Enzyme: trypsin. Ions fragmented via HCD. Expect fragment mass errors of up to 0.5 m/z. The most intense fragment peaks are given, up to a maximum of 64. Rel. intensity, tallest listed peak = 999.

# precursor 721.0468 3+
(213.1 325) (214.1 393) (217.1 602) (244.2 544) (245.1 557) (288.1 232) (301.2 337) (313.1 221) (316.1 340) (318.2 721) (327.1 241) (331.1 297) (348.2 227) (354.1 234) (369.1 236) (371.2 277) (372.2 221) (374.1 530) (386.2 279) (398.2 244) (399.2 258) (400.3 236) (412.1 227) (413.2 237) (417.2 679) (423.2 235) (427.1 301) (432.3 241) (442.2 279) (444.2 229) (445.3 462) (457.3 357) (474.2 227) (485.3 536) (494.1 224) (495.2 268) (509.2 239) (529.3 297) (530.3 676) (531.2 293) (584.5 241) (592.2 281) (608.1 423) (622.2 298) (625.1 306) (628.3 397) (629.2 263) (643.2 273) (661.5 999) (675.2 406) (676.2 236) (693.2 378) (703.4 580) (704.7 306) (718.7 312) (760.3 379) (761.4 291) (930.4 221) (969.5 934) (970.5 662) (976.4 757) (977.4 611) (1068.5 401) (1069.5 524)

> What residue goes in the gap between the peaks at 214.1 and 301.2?
The spacing of 87.1 matches serine (S), whose residue mass is 87.0.

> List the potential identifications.
- VNSALSALSDQVSEVMIVNGK (high)

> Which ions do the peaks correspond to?
b2 at 214.1, b3 at 301.2, y3 at 318.2, y4-H2O at 399.2, y4 at 417.2, y8++ at 445.3, b5 at 485.3, y10-H2O++ at 529.3, y5 at 530.3, y5 iso1 at 531.2, b12-H2O++ at 584.5, b7 at 643.2, y6 at 661.5, y13++ at 703.4, y14++ or y7 at 760.3, y9 at 976.4

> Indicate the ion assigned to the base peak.
m/z 661.5: y6, the last 6 residues (MIVNGK), charge 1+.